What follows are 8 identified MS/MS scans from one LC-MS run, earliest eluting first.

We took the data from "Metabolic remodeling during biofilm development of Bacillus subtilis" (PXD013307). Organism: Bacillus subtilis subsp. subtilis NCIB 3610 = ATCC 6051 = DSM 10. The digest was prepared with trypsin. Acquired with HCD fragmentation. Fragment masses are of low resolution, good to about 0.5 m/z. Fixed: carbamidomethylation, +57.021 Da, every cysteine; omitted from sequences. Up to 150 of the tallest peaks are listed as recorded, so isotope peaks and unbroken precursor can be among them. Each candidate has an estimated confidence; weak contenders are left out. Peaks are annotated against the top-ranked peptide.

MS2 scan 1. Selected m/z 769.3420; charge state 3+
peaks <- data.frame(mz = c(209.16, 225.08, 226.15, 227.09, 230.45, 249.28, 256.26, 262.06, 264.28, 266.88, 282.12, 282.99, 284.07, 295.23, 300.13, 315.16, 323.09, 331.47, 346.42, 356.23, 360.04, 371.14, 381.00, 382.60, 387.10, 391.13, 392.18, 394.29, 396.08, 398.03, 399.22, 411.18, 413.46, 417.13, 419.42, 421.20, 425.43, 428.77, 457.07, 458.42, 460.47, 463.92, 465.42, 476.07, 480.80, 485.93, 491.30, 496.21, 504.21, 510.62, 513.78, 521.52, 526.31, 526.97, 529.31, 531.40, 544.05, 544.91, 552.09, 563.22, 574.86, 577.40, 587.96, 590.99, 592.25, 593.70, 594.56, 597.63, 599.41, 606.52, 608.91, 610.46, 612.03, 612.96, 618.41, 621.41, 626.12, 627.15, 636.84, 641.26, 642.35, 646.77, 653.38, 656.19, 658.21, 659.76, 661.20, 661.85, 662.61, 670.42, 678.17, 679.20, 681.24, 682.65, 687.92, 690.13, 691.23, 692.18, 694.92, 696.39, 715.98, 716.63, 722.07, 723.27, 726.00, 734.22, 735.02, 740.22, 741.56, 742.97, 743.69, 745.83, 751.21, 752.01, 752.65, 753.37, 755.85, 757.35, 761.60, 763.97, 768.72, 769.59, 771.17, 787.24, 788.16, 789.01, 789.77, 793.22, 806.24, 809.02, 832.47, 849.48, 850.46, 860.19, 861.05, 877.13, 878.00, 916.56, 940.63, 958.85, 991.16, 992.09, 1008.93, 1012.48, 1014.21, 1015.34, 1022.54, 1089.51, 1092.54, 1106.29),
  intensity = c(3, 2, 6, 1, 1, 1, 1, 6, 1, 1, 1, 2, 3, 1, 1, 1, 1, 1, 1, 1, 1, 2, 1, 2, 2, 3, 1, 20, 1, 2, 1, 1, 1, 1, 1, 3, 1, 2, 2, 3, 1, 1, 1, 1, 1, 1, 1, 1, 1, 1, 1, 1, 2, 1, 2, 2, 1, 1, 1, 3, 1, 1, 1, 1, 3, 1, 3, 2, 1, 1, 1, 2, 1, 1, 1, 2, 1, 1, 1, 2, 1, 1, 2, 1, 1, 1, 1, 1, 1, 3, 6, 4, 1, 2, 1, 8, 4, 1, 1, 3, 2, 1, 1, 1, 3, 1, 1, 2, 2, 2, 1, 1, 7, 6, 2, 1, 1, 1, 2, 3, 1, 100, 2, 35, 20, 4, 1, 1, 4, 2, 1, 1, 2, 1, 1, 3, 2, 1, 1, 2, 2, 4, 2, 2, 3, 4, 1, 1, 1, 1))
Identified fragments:
y2	262.06
y3	391.13
y7++	394.29
y8++	458.42
b4	563.22
b5	678.17
y6	690.13
y6 isotope	691.23
b12++	696.39
y7	787.24
y7 isotope	788.16
b6	806.24
Leading candidate: QYRDDQANNDGNKPPSDESR, 99%
PTMs: none
Calculated mass: 2304.9955 Da
Precursor error: +3.7 ppm
Protein match: Alkaline phosphatase D (phoD, P42251)
Taxon: Bacillus subtilis

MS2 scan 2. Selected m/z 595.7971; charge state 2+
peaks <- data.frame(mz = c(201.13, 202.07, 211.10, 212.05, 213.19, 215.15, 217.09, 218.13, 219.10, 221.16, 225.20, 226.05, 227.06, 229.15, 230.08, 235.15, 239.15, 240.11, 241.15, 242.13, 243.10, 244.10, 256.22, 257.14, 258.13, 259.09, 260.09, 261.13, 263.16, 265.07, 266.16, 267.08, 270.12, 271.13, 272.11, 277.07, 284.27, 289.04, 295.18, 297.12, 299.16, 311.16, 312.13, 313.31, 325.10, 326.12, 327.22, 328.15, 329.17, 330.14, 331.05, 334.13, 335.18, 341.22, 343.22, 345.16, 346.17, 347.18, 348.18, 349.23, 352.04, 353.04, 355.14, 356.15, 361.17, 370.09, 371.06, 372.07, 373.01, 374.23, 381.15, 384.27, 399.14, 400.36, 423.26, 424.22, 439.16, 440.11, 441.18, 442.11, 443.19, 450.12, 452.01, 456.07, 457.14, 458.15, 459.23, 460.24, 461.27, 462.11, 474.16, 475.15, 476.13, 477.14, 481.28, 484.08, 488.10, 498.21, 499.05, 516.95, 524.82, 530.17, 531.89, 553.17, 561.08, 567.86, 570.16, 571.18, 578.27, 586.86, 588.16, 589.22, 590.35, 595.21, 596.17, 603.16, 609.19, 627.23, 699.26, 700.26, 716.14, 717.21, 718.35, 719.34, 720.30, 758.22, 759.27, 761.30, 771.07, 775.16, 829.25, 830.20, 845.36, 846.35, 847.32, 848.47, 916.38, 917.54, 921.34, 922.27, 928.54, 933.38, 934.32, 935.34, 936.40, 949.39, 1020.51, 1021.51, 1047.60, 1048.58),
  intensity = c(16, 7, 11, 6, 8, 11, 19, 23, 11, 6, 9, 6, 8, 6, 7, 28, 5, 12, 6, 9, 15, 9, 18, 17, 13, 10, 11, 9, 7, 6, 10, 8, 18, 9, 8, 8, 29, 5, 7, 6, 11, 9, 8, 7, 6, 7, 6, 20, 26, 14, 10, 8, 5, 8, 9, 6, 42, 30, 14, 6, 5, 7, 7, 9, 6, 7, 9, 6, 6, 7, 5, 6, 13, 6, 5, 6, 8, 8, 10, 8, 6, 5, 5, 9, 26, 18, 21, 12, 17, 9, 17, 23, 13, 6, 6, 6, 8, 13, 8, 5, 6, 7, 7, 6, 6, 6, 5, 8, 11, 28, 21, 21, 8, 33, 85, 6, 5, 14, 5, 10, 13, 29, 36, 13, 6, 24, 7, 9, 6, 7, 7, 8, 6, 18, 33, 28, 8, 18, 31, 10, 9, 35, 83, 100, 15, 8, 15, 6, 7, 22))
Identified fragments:
a3	242.13
y2-H2O	266.16
b3	270.12
y2	284.27
y3-H2O	381.15
y3	399.14
y4	498.21
prec-H2O++	586.86
y5-H2O	609.19
y5	627.23
y6	758.22
y6 isotope	759.27
y7	921.34
y7 isotope	922.27
y8	1020.51
y8 isotope	1021.51
Leading candidate: AVVYMEVDHK, 90%
PTMs: none
Calculated mass: 1189.5801 Da
Precursor error: -0.4 ppm
Protein match: tRNA nuclease WapA (wapA, Q07833)
Taxon: Bacillus subtilis

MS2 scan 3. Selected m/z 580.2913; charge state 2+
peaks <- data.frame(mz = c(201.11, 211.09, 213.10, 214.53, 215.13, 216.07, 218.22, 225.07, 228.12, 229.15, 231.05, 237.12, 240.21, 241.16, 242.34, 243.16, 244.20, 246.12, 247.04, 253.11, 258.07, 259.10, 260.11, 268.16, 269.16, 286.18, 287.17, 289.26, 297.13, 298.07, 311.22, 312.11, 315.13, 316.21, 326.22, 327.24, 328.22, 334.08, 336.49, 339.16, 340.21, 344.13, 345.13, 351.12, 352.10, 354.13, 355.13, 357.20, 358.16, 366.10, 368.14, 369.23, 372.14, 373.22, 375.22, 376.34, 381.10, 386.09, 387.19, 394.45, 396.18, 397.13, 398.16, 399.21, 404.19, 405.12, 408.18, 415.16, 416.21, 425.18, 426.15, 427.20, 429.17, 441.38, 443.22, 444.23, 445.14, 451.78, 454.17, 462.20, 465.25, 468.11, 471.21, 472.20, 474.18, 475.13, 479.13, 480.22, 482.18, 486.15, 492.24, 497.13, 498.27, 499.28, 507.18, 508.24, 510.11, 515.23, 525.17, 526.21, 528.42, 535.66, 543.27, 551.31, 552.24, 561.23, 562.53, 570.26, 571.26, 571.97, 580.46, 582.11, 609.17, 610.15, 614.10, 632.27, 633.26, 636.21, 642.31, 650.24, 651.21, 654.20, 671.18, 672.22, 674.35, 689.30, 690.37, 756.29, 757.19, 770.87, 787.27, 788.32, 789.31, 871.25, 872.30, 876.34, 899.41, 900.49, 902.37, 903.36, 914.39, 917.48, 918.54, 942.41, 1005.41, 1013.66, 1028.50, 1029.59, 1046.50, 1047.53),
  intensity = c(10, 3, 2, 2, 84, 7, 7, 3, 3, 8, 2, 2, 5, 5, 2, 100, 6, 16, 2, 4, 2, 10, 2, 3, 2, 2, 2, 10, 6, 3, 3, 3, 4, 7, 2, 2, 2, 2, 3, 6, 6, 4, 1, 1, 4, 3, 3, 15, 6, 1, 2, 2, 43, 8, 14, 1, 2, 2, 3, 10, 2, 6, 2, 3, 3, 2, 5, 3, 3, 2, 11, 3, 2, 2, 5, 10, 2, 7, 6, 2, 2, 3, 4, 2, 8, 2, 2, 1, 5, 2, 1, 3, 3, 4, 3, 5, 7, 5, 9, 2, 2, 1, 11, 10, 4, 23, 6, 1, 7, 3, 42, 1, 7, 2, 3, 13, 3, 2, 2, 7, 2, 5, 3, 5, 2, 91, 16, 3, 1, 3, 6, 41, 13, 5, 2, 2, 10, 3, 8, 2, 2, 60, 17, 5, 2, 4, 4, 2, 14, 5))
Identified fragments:
y2-NH3	201.11
y2	218.22
b3-H2O	240.21
b3	258.07
y3	289.26
b4-H2O	355.13
y7++	394.45
y4	404.19
y5	551.31
y5 isotope	552.24
y6-H2O	632.27
b7	756.29
b7 isotope	757.19
y8	902.37
y8 isotope	903.36
b9	942.41
Leading candidate: GSIDHVFDAAK, 99%
PTMs: none
Calculated mass: 1158.5669 Da
Precursor error: +1.0 ppm
Protein match: Putative HMP/thiamine-binding protein YkoF (ykoF, O34911)
Taxon: Bacillus subtilis

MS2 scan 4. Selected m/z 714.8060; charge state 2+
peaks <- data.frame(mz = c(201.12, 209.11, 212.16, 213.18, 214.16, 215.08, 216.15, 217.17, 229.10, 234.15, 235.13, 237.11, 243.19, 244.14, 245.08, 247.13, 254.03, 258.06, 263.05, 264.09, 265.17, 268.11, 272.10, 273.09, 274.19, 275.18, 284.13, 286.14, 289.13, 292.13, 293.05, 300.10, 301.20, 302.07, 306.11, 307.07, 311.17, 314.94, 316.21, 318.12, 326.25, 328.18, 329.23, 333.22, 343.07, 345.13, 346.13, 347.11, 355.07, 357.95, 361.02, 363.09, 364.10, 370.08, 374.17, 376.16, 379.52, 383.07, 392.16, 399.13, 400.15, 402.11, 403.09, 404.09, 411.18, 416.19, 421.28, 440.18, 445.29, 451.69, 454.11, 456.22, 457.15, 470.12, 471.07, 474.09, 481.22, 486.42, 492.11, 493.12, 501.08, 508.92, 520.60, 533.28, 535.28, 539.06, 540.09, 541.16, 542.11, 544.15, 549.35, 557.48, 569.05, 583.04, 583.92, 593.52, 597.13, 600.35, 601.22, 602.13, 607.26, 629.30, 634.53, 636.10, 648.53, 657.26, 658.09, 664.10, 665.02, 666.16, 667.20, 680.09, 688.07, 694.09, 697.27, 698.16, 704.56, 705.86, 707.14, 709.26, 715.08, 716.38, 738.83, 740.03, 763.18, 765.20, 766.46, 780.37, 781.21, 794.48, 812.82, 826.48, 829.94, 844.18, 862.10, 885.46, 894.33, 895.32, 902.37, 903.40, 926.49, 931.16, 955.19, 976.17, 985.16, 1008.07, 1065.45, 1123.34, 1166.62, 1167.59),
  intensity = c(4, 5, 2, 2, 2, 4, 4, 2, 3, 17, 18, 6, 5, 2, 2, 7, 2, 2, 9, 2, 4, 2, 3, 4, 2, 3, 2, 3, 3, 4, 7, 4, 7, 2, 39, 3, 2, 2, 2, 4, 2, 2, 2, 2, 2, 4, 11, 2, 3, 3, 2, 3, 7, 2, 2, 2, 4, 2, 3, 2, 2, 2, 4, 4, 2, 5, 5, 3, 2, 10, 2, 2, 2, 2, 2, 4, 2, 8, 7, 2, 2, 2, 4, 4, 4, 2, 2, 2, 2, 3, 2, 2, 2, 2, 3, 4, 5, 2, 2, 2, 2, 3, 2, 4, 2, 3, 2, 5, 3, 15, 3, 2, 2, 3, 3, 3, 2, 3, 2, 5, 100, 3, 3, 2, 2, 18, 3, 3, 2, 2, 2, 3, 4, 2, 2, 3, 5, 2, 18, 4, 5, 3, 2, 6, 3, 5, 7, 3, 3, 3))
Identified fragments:
a2	235.13
b2	263.05
y2-NH3	289.13
y2	306.11
b3-H2O	346.13
b3	364.10
y3-H2O	403.09
y3-NH3	404.09
y3	421.28
y7++	451.69
y8++	533.28
y4	535.28
y9++	583.92
y5	666.16
y5 isotope	667.20
y6	765.20
b7	894.33
b7 isotope	895.32
y7	902.37
y7 isotope	903.40
y8	1065.45
b9	1123.34
Leading candidate: DFTYHVMNDMR, 99%
PTMs: none
Calculated mass: 1427.5962 Da
Precursor error: +0.9 ppm
Protein match: 2-dehydro-3-deoxygluconokinase (kdgK, P50845)
Taxon: Bacillus subtilis

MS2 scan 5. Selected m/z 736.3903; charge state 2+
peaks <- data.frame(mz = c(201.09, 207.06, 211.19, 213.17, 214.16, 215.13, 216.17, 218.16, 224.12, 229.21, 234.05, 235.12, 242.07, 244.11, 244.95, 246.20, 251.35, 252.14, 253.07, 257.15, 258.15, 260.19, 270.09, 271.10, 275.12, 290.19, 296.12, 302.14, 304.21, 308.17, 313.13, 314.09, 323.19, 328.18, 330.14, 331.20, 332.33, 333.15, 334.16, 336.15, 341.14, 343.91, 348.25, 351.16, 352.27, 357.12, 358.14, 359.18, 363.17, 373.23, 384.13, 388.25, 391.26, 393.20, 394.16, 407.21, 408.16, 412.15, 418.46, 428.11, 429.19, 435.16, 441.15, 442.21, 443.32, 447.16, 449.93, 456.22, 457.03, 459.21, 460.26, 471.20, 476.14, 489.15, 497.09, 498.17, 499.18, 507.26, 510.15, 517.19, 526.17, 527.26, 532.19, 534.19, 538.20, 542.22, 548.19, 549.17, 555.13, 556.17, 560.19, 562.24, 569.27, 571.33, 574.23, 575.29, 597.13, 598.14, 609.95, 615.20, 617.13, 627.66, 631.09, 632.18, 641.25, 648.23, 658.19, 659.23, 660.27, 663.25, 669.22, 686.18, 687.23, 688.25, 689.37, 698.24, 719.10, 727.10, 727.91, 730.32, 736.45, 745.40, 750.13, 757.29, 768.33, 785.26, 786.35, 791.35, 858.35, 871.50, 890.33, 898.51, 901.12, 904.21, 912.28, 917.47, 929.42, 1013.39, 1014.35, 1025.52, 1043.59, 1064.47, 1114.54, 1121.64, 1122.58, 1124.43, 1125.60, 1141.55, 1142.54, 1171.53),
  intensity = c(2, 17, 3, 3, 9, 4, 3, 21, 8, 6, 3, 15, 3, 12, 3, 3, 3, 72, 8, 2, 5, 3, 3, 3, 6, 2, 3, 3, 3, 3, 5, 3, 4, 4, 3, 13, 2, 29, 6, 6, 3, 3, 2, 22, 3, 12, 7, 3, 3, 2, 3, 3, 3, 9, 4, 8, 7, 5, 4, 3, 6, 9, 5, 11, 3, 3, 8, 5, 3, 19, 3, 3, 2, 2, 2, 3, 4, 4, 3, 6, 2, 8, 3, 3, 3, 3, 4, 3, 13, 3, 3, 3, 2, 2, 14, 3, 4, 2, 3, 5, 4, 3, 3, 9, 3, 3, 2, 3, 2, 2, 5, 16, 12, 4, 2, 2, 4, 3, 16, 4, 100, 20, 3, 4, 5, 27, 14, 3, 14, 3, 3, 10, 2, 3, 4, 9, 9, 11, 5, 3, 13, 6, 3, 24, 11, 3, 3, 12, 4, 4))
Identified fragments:
y2	218.16
a2	224.12
b2-H2O	234.05
b2-NH3	235.12
b2	252.14
a3	323.19
y3	331.20
b3-H2O	333.15
b3	351.16
b3 isotope	352.27
y4-NH3	442.21
y4-NH3 isotope	443.32
y4	459.21
y4 isotope	460.26
a5	527.26
b5-NH3	538.20
b5	555.13
y5	574.23
y5 isotope	575.29
b6	686.18
b7	785.26
b8	898.51
y8	917.47
b9	1013.39
b9 isotope	1014.35
y9	1064.47
y10	1121.64
y10 isotope	1122.58
b10-NH3	1124.43
b10	1141.55
b10 isotope	1142.54
Leading candidate: HNVGFMVIDQLAK, 99%
PTMs: none
Calculated mass: 1470.7653 Da
Precursor error: +0.5 ppm
Protein match: Peptidyl-tRNA hydrolase (pth, P37470)
Taxon: Bacillus subtilis

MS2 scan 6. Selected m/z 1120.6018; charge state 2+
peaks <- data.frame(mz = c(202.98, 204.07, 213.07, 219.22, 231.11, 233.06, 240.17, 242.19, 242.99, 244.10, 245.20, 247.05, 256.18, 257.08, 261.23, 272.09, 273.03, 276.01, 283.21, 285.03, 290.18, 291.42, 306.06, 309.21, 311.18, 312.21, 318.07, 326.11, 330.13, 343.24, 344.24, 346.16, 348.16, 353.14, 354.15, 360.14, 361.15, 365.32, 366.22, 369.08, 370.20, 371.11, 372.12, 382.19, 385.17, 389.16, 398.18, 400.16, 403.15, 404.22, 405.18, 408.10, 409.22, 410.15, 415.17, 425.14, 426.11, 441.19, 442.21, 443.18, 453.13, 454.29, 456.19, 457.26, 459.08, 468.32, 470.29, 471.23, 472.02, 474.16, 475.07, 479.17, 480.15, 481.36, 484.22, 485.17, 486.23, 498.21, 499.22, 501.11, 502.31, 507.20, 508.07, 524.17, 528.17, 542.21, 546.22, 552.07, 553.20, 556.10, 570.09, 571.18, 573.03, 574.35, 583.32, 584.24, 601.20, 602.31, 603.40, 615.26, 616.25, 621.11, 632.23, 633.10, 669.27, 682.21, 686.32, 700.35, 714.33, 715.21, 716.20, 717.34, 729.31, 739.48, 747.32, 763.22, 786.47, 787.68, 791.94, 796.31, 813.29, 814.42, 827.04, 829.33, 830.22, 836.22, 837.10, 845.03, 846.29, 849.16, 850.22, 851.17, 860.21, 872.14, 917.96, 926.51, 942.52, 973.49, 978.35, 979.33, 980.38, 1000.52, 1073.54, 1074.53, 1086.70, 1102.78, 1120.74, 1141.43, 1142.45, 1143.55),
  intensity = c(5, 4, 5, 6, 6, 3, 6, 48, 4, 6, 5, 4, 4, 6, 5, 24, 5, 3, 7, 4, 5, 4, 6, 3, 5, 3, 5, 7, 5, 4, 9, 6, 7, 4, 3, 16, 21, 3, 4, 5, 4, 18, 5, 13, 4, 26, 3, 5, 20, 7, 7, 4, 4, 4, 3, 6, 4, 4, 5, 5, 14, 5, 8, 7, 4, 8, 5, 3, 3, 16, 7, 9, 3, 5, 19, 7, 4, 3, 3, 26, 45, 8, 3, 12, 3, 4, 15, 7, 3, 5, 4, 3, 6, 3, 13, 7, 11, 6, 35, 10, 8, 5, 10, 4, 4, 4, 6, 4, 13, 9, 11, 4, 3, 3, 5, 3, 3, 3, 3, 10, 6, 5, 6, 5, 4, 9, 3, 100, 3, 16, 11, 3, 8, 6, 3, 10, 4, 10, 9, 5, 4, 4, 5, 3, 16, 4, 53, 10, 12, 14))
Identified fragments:
b3	242.19
y4	348.16
a4	361.15
b4-H2O	371.11
b4-H2O isotope	372.12
b4	389.16
a5	524.17
y6	546.22
y7	603.40
y8	716.20
y8 isotope	717.34
y17++	845.03
b8	860.21
y18++	926.51
y10	942.52
y11	1073.54
y11 isotope	1074.53
Leading candidate: AAVFYPPNGLHMLLLGPTGSGK, 99%
PTMs: none
Calculated mass: 2239.1823 Da
Precursor error: +3.0 ppm
Protein match: Transcriptional regulatory protein LevR (levR, P23914)
Taxon: Bacillus subtilis

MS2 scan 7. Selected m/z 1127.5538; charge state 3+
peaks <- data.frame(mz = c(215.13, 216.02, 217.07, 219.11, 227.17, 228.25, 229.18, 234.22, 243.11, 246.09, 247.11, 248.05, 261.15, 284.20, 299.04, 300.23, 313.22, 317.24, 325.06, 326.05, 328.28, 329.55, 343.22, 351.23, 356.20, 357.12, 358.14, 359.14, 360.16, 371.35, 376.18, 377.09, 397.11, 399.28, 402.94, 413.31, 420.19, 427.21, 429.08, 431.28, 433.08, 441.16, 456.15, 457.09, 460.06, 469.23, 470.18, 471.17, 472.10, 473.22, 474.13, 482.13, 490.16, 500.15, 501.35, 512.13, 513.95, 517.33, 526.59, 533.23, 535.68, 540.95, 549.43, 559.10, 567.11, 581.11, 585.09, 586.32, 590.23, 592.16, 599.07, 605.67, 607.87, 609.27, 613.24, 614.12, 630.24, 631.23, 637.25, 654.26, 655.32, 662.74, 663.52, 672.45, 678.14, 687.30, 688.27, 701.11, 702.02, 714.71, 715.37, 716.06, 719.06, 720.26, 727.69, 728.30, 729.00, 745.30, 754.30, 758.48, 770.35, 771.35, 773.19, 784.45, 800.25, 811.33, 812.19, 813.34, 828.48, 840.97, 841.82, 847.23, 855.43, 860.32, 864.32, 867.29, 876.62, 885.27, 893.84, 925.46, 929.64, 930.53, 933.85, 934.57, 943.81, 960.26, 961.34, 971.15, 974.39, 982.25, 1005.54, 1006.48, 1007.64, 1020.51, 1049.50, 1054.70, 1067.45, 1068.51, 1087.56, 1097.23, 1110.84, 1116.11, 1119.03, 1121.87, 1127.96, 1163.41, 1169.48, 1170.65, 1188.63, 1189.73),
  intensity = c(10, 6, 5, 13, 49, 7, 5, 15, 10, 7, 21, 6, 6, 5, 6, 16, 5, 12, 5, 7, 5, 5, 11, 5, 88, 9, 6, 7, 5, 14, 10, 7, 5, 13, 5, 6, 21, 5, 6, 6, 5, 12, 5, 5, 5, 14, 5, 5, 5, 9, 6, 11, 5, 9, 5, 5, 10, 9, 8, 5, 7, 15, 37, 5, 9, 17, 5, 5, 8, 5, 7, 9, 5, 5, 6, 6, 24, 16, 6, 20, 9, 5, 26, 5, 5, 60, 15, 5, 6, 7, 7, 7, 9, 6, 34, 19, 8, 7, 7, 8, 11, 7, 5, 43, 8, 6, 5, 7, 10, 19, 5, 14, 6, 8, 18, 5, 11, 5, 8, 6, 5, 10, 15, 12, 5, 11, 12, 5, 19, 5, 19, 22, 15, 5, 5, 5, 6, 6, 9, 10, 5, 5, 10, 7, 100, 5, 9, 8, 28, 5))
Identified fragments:
y3-NH3	300.23
y3	317.24
b4-NH3	500.15
b4	517.33
y5	533.23
b9++	549.43
y6	590.23
b11++	663.52
y7	687.30
y7 isotope	688.27
b12++	727.69
b13++	784.45
b14++	840.97
b7	847.23
b15++	876.62
y9	929.64
b16++	933.85
b8	960.26
prec-H2O+++	1121.87
Leading candidate: MNRDQSDLHIDELLADPFGGNIEIPGSEAVK, 99%
PTMs: none
Calculated mass: 3379.6354 Da
Precursor error: +1.2 ppm
Protein match: Uncharacterized protein YaaN (yaaN, P37535)
Taxon: Bacillus subtilis

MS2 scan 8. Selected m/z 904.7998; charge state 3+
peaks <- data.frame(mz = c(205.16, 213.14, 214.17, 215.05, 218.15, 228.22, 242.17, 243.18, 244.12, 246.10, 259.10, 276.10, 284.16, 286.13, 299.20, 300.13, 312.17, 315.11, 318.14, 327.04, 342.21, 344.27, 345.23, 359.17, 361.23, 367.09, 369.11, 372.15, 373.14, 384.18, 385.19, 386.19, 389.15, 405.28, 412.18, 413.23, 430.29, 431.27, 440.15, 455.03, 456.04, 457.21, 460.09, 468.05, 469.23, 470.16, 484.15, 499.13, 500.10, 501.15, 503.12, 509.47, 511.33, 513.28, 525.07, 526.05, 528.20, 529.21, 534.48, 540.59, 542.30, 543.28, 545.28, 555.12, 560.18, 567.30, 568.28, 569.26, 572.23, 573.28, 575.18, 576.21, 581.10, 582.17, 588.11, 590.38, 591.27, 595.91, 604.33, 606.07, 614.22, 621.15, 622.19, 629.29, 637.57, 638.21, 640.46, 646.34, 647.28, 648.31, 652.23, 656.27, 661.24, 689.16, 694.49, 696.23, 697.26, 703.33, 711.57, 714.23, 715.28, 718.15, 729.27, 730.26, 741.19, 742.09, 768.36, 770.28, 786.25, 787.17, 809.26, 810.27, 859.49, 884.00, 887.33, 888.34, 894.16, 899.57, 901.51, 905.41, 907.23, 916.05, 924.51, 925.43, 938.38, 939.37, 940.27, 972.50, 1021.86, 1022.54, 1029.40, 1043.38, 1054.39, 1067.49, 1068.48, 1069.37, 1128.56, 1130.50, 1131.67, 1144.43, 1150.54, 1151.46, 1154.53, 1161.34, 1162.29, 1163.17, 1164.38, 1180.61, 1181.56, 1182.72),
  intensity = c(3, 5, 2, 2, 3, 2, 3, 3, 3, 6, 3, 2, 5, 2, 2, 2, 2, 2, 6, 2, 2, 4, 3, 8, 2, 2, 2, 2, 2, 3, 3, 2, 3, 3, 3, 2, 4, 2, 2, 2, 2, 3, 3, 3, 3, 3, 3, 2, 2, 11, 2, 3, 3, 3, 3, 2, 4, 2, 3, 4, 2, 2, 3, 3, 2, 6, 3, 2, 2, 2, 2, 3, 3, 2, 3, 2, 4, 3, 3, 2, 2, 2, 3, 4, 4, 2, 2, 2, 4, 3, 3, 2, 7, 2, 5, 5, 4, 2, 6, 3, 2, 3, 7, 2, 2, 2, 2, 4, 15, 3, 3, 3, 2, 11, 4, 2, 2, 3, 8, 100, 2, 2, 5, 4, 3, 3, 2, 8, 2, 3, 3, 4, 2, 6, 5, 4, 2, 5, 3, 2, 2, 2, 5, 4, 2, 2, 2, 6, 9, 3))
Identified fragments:
y2	246.10
y5++	284.16
y3-NH3	342.21
y3	359.17
b3-NH3	369.11
y4-H2O	412.18
y4	430.29
y5	567.30
y5 isotope	568.28
b5-H2O	572.23
b12++	604.33
b13++	661.24
y6	696.23
y8	938.38
y9	1067.49
b11	1150.54
y10	1180.61
Leading candidate: NRDGFVM[Oxidation]GEGAGIIVLEELEHALAR, 99%
PTMs: oxidation on M7
Calculated mass: 2711.3701 Da
Precursor error: +2.8 ppm
Protein match: 3-oxoacyl-[acyl-carrier-protein] synthase 2 (fabF, O34340)
Taxon: Bacillus subtilis